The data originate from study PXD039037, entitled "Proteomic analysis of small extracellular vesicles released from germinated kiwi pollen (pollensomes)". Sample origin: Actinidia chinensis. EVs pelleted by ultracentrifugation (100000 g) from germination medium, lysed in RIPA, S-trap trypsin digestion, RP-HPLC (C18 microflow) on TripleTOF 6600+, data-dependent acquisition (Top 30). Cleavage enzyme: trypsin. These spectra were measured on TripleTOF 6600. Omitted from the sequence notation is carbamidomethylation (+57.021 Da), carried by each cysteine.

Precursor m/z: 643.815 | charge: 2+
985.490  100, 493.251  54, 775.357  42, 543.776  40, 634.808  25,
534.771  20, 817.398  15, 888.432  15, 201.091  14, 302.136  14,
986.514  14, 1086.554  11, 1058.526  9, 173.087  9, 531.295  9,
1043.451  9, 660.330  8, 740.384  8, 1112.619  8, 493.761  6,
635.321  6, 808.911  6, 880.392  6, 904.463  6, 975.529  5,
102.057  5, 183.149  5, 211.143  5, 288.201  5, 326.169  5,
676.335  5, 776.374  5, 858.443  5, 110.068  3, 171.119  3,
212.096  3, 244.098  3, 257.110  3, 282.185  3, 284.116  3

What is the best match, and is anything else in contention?
- AETPIDENEIR	99%

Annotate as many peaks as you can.
y2 = 288.201, y4 = 531.295, y5 = 660.330, y6 = 775.357, y7 = 888.432, y8 = 985.490, y8++ = 493.251, y9 = 1086.554, y9++ = 543.776, b3 = 302.136, y9-H2O++ = 534.771, precursor-H2O++ = 634.808, int PI-CO = 183.149, int PI = 211.143, int PID = 326.169